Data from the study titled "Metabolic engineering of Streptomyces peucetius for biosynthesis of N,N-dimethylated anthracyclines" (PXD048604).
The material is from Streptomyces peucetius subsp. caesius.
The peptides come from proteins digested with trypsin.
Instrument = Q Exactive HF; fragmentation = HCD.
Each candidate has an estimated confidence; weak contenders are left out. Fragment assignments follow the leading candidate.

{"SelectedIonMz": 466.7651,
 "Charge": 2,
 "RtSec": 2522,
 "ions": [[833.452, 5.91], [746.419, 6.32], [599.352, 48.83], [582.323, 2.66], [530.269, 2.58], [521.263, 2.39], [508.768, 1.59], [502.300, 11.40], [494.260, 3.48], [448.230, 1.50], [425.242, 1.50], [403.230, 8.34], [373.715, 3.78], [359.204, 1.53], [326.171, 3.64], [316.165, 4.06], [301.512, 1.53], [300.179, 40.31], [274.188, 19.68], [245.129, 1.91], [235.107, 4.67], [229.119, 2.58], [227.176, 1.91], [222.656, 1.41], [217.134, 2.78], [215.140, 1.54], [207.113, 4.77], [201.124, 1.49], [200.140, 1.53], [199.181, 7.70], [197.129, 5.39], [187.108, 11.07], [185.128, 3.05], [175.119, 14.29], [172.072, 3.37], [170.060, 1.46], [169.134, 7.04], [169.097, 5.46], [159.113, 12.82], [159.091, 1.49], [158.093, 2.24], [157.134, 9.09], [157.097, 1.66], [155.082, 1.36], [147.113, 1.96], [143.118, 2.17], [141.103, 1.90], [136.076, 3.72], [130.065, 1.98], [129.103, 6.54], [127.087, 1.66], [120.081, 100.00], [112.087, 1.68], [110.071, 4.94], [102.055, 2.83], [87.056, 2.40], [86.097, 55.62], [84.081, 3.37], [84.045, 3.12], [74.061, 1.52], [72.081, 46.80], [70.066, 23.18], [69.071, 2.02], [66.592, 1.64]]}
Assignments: 175.119 (y1 +R), 274.188 (y2 +V), 403.230 (y3 +E), 502.300 (y4 +V), 599.352 (y5 +P), 300.179 (y5²⁺), 746.419 (y6 +F), 373.715 (y6²⁺), 833.452 (y7 +S), 187.108 (b2 +VS), 158.093 (y1-NH3), 582.323 (y5-NH3), 169.097 (b2-H2O), 316.165 (b3-H2O), 159.113 (a2), 169.134 (internal PV-CO), 197.129 (internal PV), 201.124 (internal VE-CO), 207.113 (internal SF-CO), 217.134 (internal FP-CO), 229.119 (internal VE), 235.107 (internal SF), 245.129 (internal FP), 326.171 (internal PVE), 425.242 (internal PVEV), 70.066 (immonium P), 72.081 (immonium V), 84.045 (immonium E-H2O), 102.055 (immonium E), 112.087 (immonium R-NH3), 120.081 (immonium F)
Proposed peptide: VSFPVEVR 0.99
Mods: none
Calculated monoisotopic mass: 931.5127 Da
Error: +3.1 ppm
Explained intensity: 74%
Protein match: FAD-binding protein (OGH68_27955, A0ABY6IGU8)
Observed mass: 931.516 Da